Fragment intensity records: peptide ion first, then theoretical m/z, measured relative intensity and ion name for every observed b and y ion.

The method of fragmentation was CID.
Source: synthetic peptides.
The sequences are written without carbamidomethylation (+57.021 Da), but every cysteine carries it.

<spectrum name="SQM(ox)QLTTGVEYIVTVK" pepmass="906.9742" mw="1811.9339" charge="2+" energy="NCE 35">
<peak_list>
  <ion mz="347.229" intensity="16" assignment="y(3)"/>
  <ion mz="363.133" intensity="4" assignment="b(3)"/>
  <ion mz="446.297" intensity="14" assignment="y(4)"/>
  <ion mz="491.192" intensity="5" assignment="b(4)"/>
  <ion mz="504.292" intensity="1" assignment="y(9)^2"/>
  <ion mz="559.381" intensity="12" assignment="y(5)"/>
  <ion mz="604.276" intensity="27" assignment="b(5)"/>
  <ion mz="605.340" intensity="5" assignment="y(11)^2"/>
  <ion mz="705.324" intensity="13" assignment="b(6)"/>
  <ion mz="722.445" intensity="14" assignment="y(6)"/>
  <ion mz="799.429" intensity="37" assignment="y(14)^2"/>
  <ion mz="806.371" intensity="17" assignment="b(7)"/>
  <ion mz="851.487" intensity="34" assignment="y(7)"/>
  <ion mz="863.393" intensity="9" assignment="b(8)"/>
  <ion mz="863.458" intensity="9" assignment="y(15)^2"/>
  <ion mz="950.556" intensity="14" assignment="y(8)"/>
  <ion mz="962.461" intensity="12" assignment="b(9)"/>
  <ion mz="1007.577" intensity="74" assignment="y(9)"/>
  <ion mz="1091.504" intensity="9" assignment="b(10)"/>
  <ion mz="1108.625" intensity="64" assignment="y(10)"/>
  <ion mz="1209.672" intensity="100" assignment="y(11)"/>
  <ion mz="1254.567" intensity="6" assignment="b(11)"/>
  <ion mz="1322.757" intensity="26" assignment="y(12)"/>
  <ion mz="1367.651" intensity="14" assignment="b(12)"/>
  <ion mz="1450.815" intensity="18" assignment="y(13)"/>
  <ion mz="1466.720" intensity="16" assignment="b(13)"/>
  <ion mz="1567.767" intensity="3" assignment="b(14)"/>
  <ion mz="1597.851" intensity="4" assignment="y(14)"/>
  <ion mz="1666.836" intensity="4" assignment="b(15)"/>
  <ion mz="1725.909" intensity="1" assignment="y(15)"/>
</peak_list>
</spectrum>

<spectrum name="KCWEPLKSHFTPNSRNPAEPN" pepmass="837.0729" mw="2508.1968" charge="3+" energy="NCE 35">
<peak_list>
  <ion mz="289.133" intensity="1" assignment="b(2)"/>
  <ion mz="351.157" intensity="1" assignment="b(5)^2"/>
  <ion mz="359.156" intensity="1" assignment="y(3)"/>
  <ion mz="399.199" intensity="1" assignment="y(7)^2"/>
  <ion mz="407.699" intensity="1" assignment="b(6)^2"/>
  <ion mz="430.193" intensity="1" assignment="y(4)"/>
  <ion mz="475.212" intensity="1" assignment="b(3)"/>
  <ion mz="515.263" intensity="1" assignment="b(8)^2"/>
  <ion mz="527.246" intensity="2" assignment="y(5)"/>
  <ion mz="548.263" intensity="1" assignment="y(10)^2"/>
  <ion mz="583.792" intensity="2" assignment="b(9)^2"/>
  <ion mz="598.786" intensity="1" assignment="y(11)^2"/>
  <ion mz="604.255" intensity="3" assignment="b(4)"/>
  <ion mz="641.289" intensity="1" assignment="y(6)"/>
  <ion mz="657.327" intensity="4" assignment="b(10)^2"/>
  <ion mz="672.321" intensity="1" assignment="y(12)^2"/>
  <ion mz="701.308" intensity="1" assignment="b(5)"/>
  <ion mz="707.850" intensity="7" assignment="b(11)^2"/>
  <ion mz="740.850" intensity="1" assignment="y(13)^2"/>
  <ion mz="756.377" intensity="1" assignment="b(12)^2"/>
  <ion mz="784.366" intensity="3" assignment="y(14)^2"/>
  <ion mz="797.390" intensity="2" assignment="y(7)"/>
  <ion mz="813.398" intensity="2" assignment="b(13)^2"/>
  <ion mz="814.392" intensity="2" assignment="b(6)"/>
  <ion mz="848.414" intensity="1" assignment="y(15)^2"/>
  <ion mz="856.914" intensity="1" assignment="b(14)^2"/>
  <ion mz="884.422" intensity="1" assignment="y(8)"/>
  <ion mz="904.956" intensity="1" assignment="y(16)^2"/>
  <ion mz="934.965" intensity="1" assignment="b(15)^2"/>
  <ion mz="942.487" intensity="2" assignment="b(7)"/>
  <ion mz="953.482" intensity="10" assignment="y(17)^2"/>
  <ion mz="991.986" intensity="8" assignment="b(16)^2"/>
  <ion mz="998.465" intensity="1" assignment="y(9)"/>
  <ion mz="1018.003" intensity="3" assignment="y(18)^2"/>
  <ion mz="1029.519" intensity="1" assignment="b(8)"/>
  <ion mz="1040.513" intensity="1" assignment="b(17)^2"/>
  <ion mz="1076.031" intensity="17" assignment="b(18)^2"/>
  <ion mz="1095.518" intensity="14" assignment="y(10)"/>
  <ion mz="1111.043" intensity="10" assignment="y(19)^2"/>
  <ion mz="1140.553" intensity="100" assignment="b(19)^2"/>
  <ion mz="1166.578" intensity="1" assignment="b(9)"/>
  <ion mz="1191.058" intensity="14" assignment="y(20)^2"/>
  <ion mz="1196.565" intensity="5" assignment="y(11)"/>
  <ion mz="1313.646" intensity="1" assignment="b(10)"/>
  <ion mz="1343.634" intensity="2" assignment="y(12)"/>
  <ion mz="1414.694" intensity="1" assignment="b(11)"/>
  <ion mz="1480.693" intensity="1" assignment="y(13)"/>
  <ion mz="1567.725" intensity="1" assignment="y(14)"/>
  <ion mz="1695.820" intensity="1" assignment="y(15)"/>
  <ion mz="1905.957" intensity="1" assignment="y(17)"/>
</peak_list>
</spectrum>

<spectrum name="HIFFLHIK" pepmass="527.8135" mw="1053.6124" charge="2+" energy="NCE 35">
<peak_list>
  <ion mz="251.150" intensity="35" assignment="b(2)"/>
  <ion mz="260.197" intensity="10" assignment="y(2)"/>
  <ion mz="273.147" intensity="1" assignment="b(4)^2"/>
  <ion mz="329.208" intensity="3" assignment="y(5)^2"/>
  <ion mz="398.219" intensity="60" assignment="b(3)"/>
  <ion mz="454.761" intensity="18" assignment="b(7)^2"/>
  <ion mz="459.284" intensity="8" assignment="y(7)^2"/>
  <ion mz="510.340" intensity="54" assignment="y(4)"/>
  <ion mz="545.287" intensity="3" assignment="b(4)"/>
  <ion mz="657.408" intensity="13" assignment="y(5)"/>
  <ion mz="658.371" intensity="15" assignment="b(5)"/>
  <ion mz="795.430" intensity="26" assignment="b(6)"/>
  <ion mz="804.477" intensity="100" assignment="y(6)"/>
  <ion mz="908.514" intensity="12" assignment="b(7)"/>
  <ion mz="917.561" intensity="14" assignment="y(7)"/>
</peak_list>
</spectrum>

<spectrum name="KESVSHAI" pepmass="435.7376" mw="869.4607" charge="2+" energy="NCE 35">
<peak_list>
  <ion mz="132.102" intensity="1" assignment="y(1)"/>
  <ion mz="203.139" intensity="14" assignment="y(2)"/>
  <ion mz="214.119" intensity="1" assignment="y(4)^2"/>
  <ion mz="258.145" intensity="5" assignment="b(2)"/>
  <ion mz="263.653" intensity="1" assignment="y(5)^2"/>
  <ion mz="266.142" intensity="1" assignment="b(5)^2"/>
  <ion mz="334.672" intensity="75" assignment="b(6)^2"/>
  <ion mz="340.198" intensity="6" assignment="y(3)"/>
  <ion mz="345.177" intensity="2" assignment="b(3)"/>
  <ion mz="370.190" intensity="100" assignment="b(7)^2"/>
  <ion mz="371.690" intensity="1" assignment="y(7)^2"/>
  <ion mz="427.230" intensity="99" assignment="y(4)"/>
  <ion mz="444.245" intensity="2" assignment="b(4)"/>
  <ion mz="526.298" intensity="3" assignment="y(5)"/>
  <ion mz="531.277" intensity="4" assignment="b(5)"/>
  <ion mz="613.330" intensity="31" assignment="y(6)"/>
  <ion mz="668.336" intensity="30" assignment="b(6)"/>
  <ion mz="739.373" intensity="6" assignment="b(7)"/>
  <ion mz="742.373" intensity="45" assignment="y(7)"/>
</peak_list>
</spectrum>

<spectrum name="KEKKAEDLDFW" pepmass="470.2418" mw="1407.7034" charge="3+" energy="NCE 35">
<peak_list>
  <ion mz="205.097" intensity="10" assignment="y(1)"/>
  <ion mz="258.145" intensity="1" assignment="b(2)"/>
  <ion mz="293.190" intensity="1" assignment="b(5)^2"/>
  <ion mz="352.166" intensity="3" assignment="y(2)"/>
  <ion mz="357.711" intensity="1" assignment="b(6)^2"/>
  <ion mz="386.240" intensity="1" assignment="b(3)"/>
  <ion mz="415.224" intensity="1" assignment="b(7)^2"/>
  <ion mz="471.766" intensity="1" assignment="b(8)^2"/>
  <ion mz="514.335" intensity="1" assignment="b(4)"/>
  <ion mz="529.280" intensity="10" assignment="b(9)^2"/>
  <ion mz="576.290" intensity="1" assignment="y(9)^2"/>
  <ion mz="580.277" intensity="1" assignment="y(4)"/>
  <ion mz="585.372" intensity="1" assignment="b(5)"/>
  <ion mz="602.814" intensity="100" assignment="b(10)^2"/>
  <ion mz="640.812" intensity="1" assignment="y(10)^2"/>
  <ion mz="695.304" intensity="1" assignment="y(5)"/>
  <ion mz="714.414" intensity="1" assignment="b(6)"/>
  <ion mz="824.346" intensity="1" assignment="y(6)"/>
  <ion mz="829.441" intensity="1" assignment="b(7)"/>
  <ion mz="895.383" intensity="1" assignment="y(7)"/>
  <ion mz="942.525" intensity="1" assignment="b(8)"/>
  <ion mz="1057.552" intensity="1" assignment="b(9)"/>
</peak_list>
</spectrum>

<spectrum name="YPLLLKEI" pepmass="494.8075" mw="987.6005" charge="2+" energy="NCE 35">
<peak_list>
  <ion mz="261.123" intensity="26" assignment="b(2)"/>
  <ion mz="261.145" intensity="26" assignment="y(2)"/>
  <ion mz="308.207" intensity="1" assignment="y(5)^2"/>
  <ion mz="364.739" intensity="6" assignment="b(6)^2"/>
  <ion mz="364.749" intensity="6" assignment="y(6)^2"/>
  <ion mz="374.207" intensity="17" assignment="b(3)"/>
  <ion mz="389.239" intensity="17" assignment="y(3)"/>
  <ion mz="413.276" intensity="100" assignment="y(7)^2"/>
  <ion mz="429.260" intensity="23" assignment="b(7)^2"/>
  <ion mz="487.292" intensity="16" assignment="b(4)"/>
  <ion mz="502.324" intensity="24" assignment="y(4)"/>
  <ion mz="600.376" intensity="16" assignment="b(5)"/>
  <ion mz="615.408" intensity="35" assignment="y(5)"/>
  <ion mz="728.471" intensity="74" assignment="b(6)"/>
  <ion mz="728.492" intensity="74" assignment="y(6)"/>
  <ion mz="825.544" intensity="17" assignment="y(7)"/>
  <ion mz="857.513" intensity="17" assignment="b(7)"/>
</peak_list>
</spectrum>

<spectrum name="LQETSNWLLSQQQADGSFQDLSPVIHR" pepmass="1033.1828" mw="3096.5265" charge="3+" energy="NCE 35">
<peak_list>
  <ion mz="311.195" intensity="2" assignment="y(5)^2"/>
  <ion mz="312.178" intensity="1" assignment="y(2)"/>
  <ion mz="371.193" intensity="2" assignment="b(3)"/>
  <ion mz="411.253" intensity="3" assignment="y(7)^2"/>
  <ion mz="425.262" intensity="6" assignment="y(3)"/>
  <ion mz="472.240" intensity="7" assignment="b(4)"/>
  <ion mz="524.330" intensity="3" assignment="y(4)"/>
  <ion mz="532.796" intensity="2" assignment="y(9)^2"/>
  <ion mz="559.272" intensity="5" assignment="b(5)"/>
  <ion mz="606.330" intensity="7" assignment="y(10)^2"/>
  <ion mz="621.383" intensity="23" assignment="y(5)"/>
  <ion mz="673.315" intensity="9" assignment="b(6)"/>
  <ion mz="678.357" intensity="29" assignment="y(12)^2"/>
  <ion mz="708.415" intensity="21" assignment="y(6)"/>
  <ion mz="735.870" intensity="22" assignment="y(13)^2"/>
  <ion mz="771.389" intensity="19" assignment="y(14)^2"/>
  <ion mz="821.499" intensity="17" assignment="y(7)"/>
  <ion mz="835.418" intensity="24" assignment="y(15)^2"/>
  <ion mz="859.394" intensity="12" assignment="b(7)"/>
  <ion mz="899.448" intensity="21" assignment="y(16)^2"/>
  <ion mz="936.526" intensity="26" assignment="y(8)"/>
  <ion mz="963.477" intensity="34" assignment="y(17)^2"/>
  <ion mz="972.479" intensity="24" assignment="b(8)"/>
  <ion mz="1006.993" intensity="73" assignment="y(18)^2"/>
  <ion mz="1063.535" intensity="33" assignment="y(19)^2"/>
  <ion mz="1064.585" intensity="57" assignment="y(9)"/>
  <ion mz="1085.563" intensity="22" assignment="b(9)"/>
  <ion mz="1120.077" intensity="100" assignment="y(20)^2"/>
  <ion mz="1172.595" intensity="20" assignment="b(10)"/>
  <ion mz="1211.653" intensity="27" assignment="y(10)"/>
  <ion mz="1213.117" intensity="30" assignment="y(21)^2"/>
  <ion mz="1270.138" intensity="44" assignment="y(22)^2"/>
  <ion mz="1298.685" intensity="5" assignment="y(11)"/>
  <ion mz="1300.653" intensity="11" assignment="b(11)"/>
  <ion mz="1355.707" intensity="21" assignment="y(12)"/>
  <ion mz="1462.215" intensity="8" assignment="b(26)^2"/>
  <ion mz="1470.734" intensity="5" assignment="y(13)"/>
  <ion mz="1541.771" intensity="4" assignment="y(14)"/>
  <ion mz="1556.770" intensity="5" assignment="b(13)"/>
  <ion mz="1627.807" intensity="5" assignment="b(14)"/>
  <ion mz="1742.834" intensity="7" assignment="b(15)"/>
  <ion mz="1797.888" intensity="1" assignment="y(16)"/>
  <ion mz="1799.856" intensity="1" assignment="b(16)"/>
  <ion mz="1886.888" intensity="1" assignment="b(17)"/>
</peak_list>
</spectrum>

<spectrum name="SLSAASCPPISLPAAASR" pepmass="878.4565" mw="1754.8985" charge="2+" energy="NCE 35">
<peak_list>
  <ion mz="262.151" intensity="1" assignment="y(2)"/>
  <ion mz="288.155" intensity="1" assignment="b(3)"/>
  <ion mz="333.188" intensity="3" assignment="y(3)"/>
  <ion mz="359.193" intensity="1" assignment="b(4)"/>
  <ion mz="404.225" intensity="1" assignment="y(4)"/>
  <ion mz="430.230" intensity="3" assignment="b(5)"/>
  <ion mz="443.261" intensity="1" assignment="y(9)^2"/>
  <ion mz="475.262" intensity="1" assignment="y(5)"/>
  <ion mz="491.788" intensity="1" assignment="y(10)^2"/>
  <ion mz="517.262" intensity="2" assignment="b(6)"/>
  <ion mz="540.314" intensity="3" assignment="y(11)^2"/>
  <ion mz="572.315" intensity="32" assignment="y(6)"/>
  <ion mz="620.329" intensity="2" assignment="y(12)^2"/>
  <ion mz="663.845" intensity="1" assignment="y(13)^2"/>
  <ion mz="677.292" intensity="17" assignment="b(7)"/>
  <ion mz="685.399" intensity="7" assignment="y(7)"/>
  <ion mz="699.364" intensity="2" assignment="y(14)^2"/>
  <ion mz="734.882" intensity="4" assignment="y(15)^2"/>
  <ion mz="772.431" intensity="16" assignment="y(8)"/>
  <ion mz="774.345" intensity="3" assignment="b(8)"/>
  <ion mz="778.398" intensity="6" assignment="y(16)^2"/>
  <ion mz="871.398" intensity="1" assignment="b(9)"/>
  <ion mz="885.515" intensity="1" assignment="y(9)"/>
  <ion mz="982.568" intensity="8" assignment="y(10)"/>
  <ion mz="984.482" intensity="7" assignment="b(10)"/>
  <ion mz="1071.514" intensity="3" assignment="b(11)"/>
  <ion mz="1079.621" intensity="100" assignment="y(11)"/>
  <ion mz="1184.598" intensity="12" assignment="b(12)"/>
  <ion mz="1239.651" intensity="13" assignment="y(12)"/>
  <ion mz="1281.651" intensity="1" assignment="b(13)"/>
  <ion mz="1326.683" intensity="11" assignment="y(13)"/>
  <ion mz="1352.688" intensity="1" assignment="b(14)"/>
  <ion mz="1397.721" intensity="2" assignment="y(14)"/>
  <ion mz="1423.725" intensity="2" assignment="b(15)"/>
  <ion mz="1468.758" intensity="1" assignment="y(15)"/>
  <ion mz="1494.762" intensity="3" assignment="b(16)"/>
  <ion mz="1555.790" intensity="1" assignment="y(16)"/>
  <ion mz="1581.794" intensity="2" assignment="b(17)"/>
</peak_list>
</spectrum>

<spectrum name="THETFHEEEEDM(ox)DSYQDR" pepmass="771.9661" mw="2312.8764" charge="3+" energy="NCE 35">
<peak_list>
  <ion mz="239.114" intensity="15" assignment="b(2)"/>
  <ion mz="290.146" intensity="8" assignment="y(2)"/>
  <ion mz="291.138" intensity="1" assignment="y(4)^2"/>
  <ion mz="334.654" intensity="1" assignment="y(5)^2"/>
  <ion mz="368.156" intensity="13" assignment="b(3)"/>
  <ion mz="377.169" intensity="7" assignment="b(6)^2"/>
  <ion mz="392.167" intensity="1" assignment="y(6)^2"/>
  <ion mz="418.204" intensity="15" assignment="y(3)"/>
  <ion mz="441.691" intensity="16" assignment="b(7)^2"/>
  <ion mz="465.685" intensity="5" assignment="y(7)^2"/>
  <ion mz="469.204" intensity="4" assignment="b(4)"/>
  <ion mz="506.212" intensity="12" assignment="b(8)^2"/>
  <ion mz="523.198" intensity="3" assignment="y(8)^2"/>
  <ion mz="570.733" intensity="34" assignment="b(9)^2"/>
  <ion mz="581.268" intensity="26" assignment="y(4)"/>
  <ion mz="587.719" intensity="3" assignment="y(9)^2"/>
  <ion mz="616.273" intensity="7" assignment="b(5)"/>
  <ion mz="635.255" intensity="30" assignment="b(10)^2"/>
  <ion mz="652.241" intensity="3" assignment="y(10)^2"/>
  <ion mz="668.300" intensity="51" assignment="y(5)"/>
  <ion mz="692.768" intensity="55" assignment="b(11)^2"/>
  <ion mz="716.762" intensity="7" assignment="y(11)^2"/>
  <ion mz="753.331" intensity="13" assignment="b(6)"/>
  <ion mz="766.286" intensity="1" assignment="b(12)^2"/>
  <ion mz="781.283" intensity="2" assignment="y(12)^2"/>
  <ion mz="783.327" intensity="33" assignment="y(6)"/>
  <ion mz="823.799" intensity="35" assignment="b(13)^2"/>
  <ion mz="849.813" intensity="17" assignment="y(13)^2"/>
  <ion mz="867.315" intensity="21" assignment="b(14)^2"/>
  <ion mz="882.374" intensity="8" assignment="b(7)"/>
  <ion mz="923.347" intensity="8" assignment="y(14)^2"/>
  <ion mz="930.362" intensity="25" assignment="y(7)"/>
  <ion mz="948.847" intensity="9" assignment="b(15)^2"/>
  <ion mz="973.871" intensity="24" assignment="y(15)^2"/>
  <ion mz="1011.417" intensity="10" assignment="b(8)"/>
  <ion mz="1012.876" intensity="13" assignment="b(16)^2"/>
  <ion mz="1038.392" intensity="100" assignment="y(16)^2"/>
  <ion mz="1045.389" intensity="27" assignment="y(8)"/>
  <ion mz="1070.390" intensity="15" assignment="b(17)^2"/>
  <ion mz="1106.922" intensity="1" assignment="y(17)^2"/>
  <ion mz="1140.459" intensity="8" assignment="b(9)"/>
  <ion mz="1174.432" intensity="14" assignment="y(9)"/>
  <ion mz="1269.502" intensity="6" assignment="b(10)"/>
  <ion mz="1303.474" intensity="9" assignment="y(10)"/>
  <ion mz="1384.529" intensity="3" assignment="b(11)"/>
  <ion mz="1432.517" intensity="5" assignment="y(11)"/>
  <ion mz="1531.564" intensity="1" assignment="b(12)"/>
  <ion mz="1561.559" intensity="2" assignment="y(12)"/>
  <ion mz="1646.591" intensity="1" assignment="b(13)"/>
</peak_list>
</spectrum>

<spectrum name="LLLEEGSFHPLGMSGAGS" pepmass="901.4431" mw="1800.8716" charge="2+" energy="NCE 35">
<peak_list>
  <ion mz="291.130" intensity="2" assignment="y(4)"/>
  <ion mz="340.259" intensity="5" assignment="b(3)"/>
  <ion mz="378.162" intensity="13" assignment="y(5)"/>
  <ion mz="457.213" intensity="1" assignment="y(10)^2"/>
  <ion mz="469.302" intensity="10" assignment="b(4)"/>
  <ion mz="509.202" intensity="4" assignment="y(6)"/>
  <ion mz="562.293" intensity="1" assignment="b(10)^2"/>
  <ion mz="566.224" intensity="21" assignment="y(7)"/>
  <ion mz="574.264" intensity="1" assignment="y(12)^2"/>
  <ion mz="598.345" intensity="15" assignment="b(5)"/>
  <ion mz="602.774" intensity="1" assignment="y(13)^2"/>
  <ion mz="618.835" intensity="1" assignment="b(11)^2"/>
  <ion mz="647.346" intensity="2" assignment="b(12)^2"/>
  <ion mz="655.366" intensity="10" assignment="b(6)"/>
  <ion mz="667.296" intensity="4" assignment="y(14)^2"/>
  <ion mz="679.308" intensity="6" assignment="y(8)"/>
  <ion mz="712.866" intensity="5" assignment="b(13)^2"/>
  <ion mz="731.817" intensity="11" assignment="y(15)^2"/>
  <ion mz="742.398" intensity="11" assignment="b(7)"/>
  <ion mz="756.382" intensity="10" assignment="b(14)^2"/>
  <ion mz="776.361" intensity="80" assignment="y(9)"/>
  <ion mz="784.893" intensity="18" assignment="b(15)^2"/>
  <ion mz="788.359" intensity="66" assignment="y(16)^2"/>
  <ion mz="820.411" intensity="100" assignment="b(16)^2"/>
  <ion mz="844.901" intensity="5" assignment="y(17)^2"/>
  <ion mz="848.922" intensity="72" assignment="b(17)^2"/>
  <ion mz="889.467" intensity="12" assignment="b(8)"/>
  <ion mz="913.420" intensity="37" assignment="y(10)"/>
  <ion mz="1026.526" intensity="76" assignment="b(9)"/>
  <ion mz="1060.488" intensity="31" assignment="y(11)"/>
  <ion mz="1123.578" intensity="4" assignment="b(10)"/>
  <ion mz="1147.520" intensity="39" assignment="y(12)"/>
  <ion mz="1204.542" intensity="93" assignment="y(13)"/>
  <ion mz="1236.662" intensity="83" assignment="b(11)"/>
  <ion mz="1293.684" intensity="16" assignment="b(12)"/>
  <ion mz="1333.584" intensity="55" assignment="y(14)"/>
  <ion mz="1424.724" intensity="77" assignment="b(13)"/>
  <ion mz="1462.627" intensity="34" assignment="y(15)"/>
  <ion mz="1511.756" intensity="36" assignment="b(14)"/>
  <ion mz="1568.778" intensity="7" assignment="b(15)"/>
  <ion mz="1575.711" intensity="16" assignment="y(16)"/>
  <ion mz="1639.815" intensity="4" assignment="b(16)"/>
  <ion mz="1688.795" intensity="1" assignment="y(17)"/>
</peak_list>
</spectrum>

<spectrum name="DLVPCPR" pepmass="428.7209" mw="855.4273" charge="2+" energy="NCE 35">
<peak_list>
  <ion mz="175.119" intensity="1" assignment="y(1)"/>
  <ion mz="229.118" intensity="19" assignment="b(2)"/>
  <ion mz="265.131" intensity="4" assignment="y(4)^2"/>
  <ion mz="272.172" intensity="1" assignment="y(2)"/>
  <ion mz="314.665" intensity="8" assignment="y(5)^2"/>
  <ion mz="328.187" intensity="56" assignment="b(3)"/>
  <ion mz="432.202" intensity="1" assignment="y(3)"/>
  <ion mz="529.255" intensity="100" assignment="y(4)"/>
  <ion mz="585.270" intensity="1" assignment="b(5)"/>
  <ion mz="628.324" intensity="8" assignment="y(5)"/>
  <ion mz="682.323" intensity="1" assignment="b(6)"/>
  <ion mz="741.408" intensity="1" assignment="y(6)"/>
</peak_list>
</spectrum>

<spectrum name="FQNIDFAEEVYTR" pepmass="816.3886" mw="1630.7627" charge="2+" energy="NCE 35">
<peak_list>
  <ion mz="276.134" intensity="25" assignment="b(2)"/>
  <ion mz="276.167" intensity="25" assignment="y(2)"/>
  <ion mz="390.177" intensity="14" assignment="b(3)"/>
  <ion mz="439.230" intensity="36" assignment="y(3)"/>
  <ion mz="503.261" intensity="18" assignment="b(4)"/>
  <ion mz="507.748" intensity="1" assignment="y(8)^2"/>
  <ion mz="538.298" intensity="19" assignment="y(4)"/>
  <ion mz="565.262" intensity="1" assignment="y(9)^2"/>
  <ion mz="618.288" intensity="14" assignment="b(5)"/>
  <ion mz="667.341" intensity="22" assignment="y(5)"/>
  <ion mz="678.825" intensity="3" assignment="y(11)^2"/>
  <ion mz="742.854" intensity="4" assignment="y(12)^2"/>
  <ion mz="765.357" intensity="15" assignment="b(6)"/>
  <ion mz="796.384" intensity="29" assignment="y(6)"/>
  <ion mz="836.394" intensity="8" assignment="b(7)"/>
  <ion mz="867.421" intensity="44" assignment="y(7)"/>
  <ion mz="965.436" intensity="10" assignment="b(8)"/>
  <ion mz="1014.489" intensity="37" assignment="y(8)"/>
  <ion mz="1094.479" intensity="9" assignment="b(9)"/>
  <ion mz="1129.516" intensity="100" assignment="y(9)"/>
  <ion mz="1193.547" intensity="22" assignment="b(10)"/>
  <ion mz="1242.600" intensity="18" assignment="y(10)"/>
  <ion mz="1356.611" intensity="64" assignment="b(11)"/>
  <ion mz="1356.643" intensity="64" assignment="y(11)"/>
  <ion mz="1457.658" intensity="2" assignment="b(12)"/>
</peak_list>
</spectrum>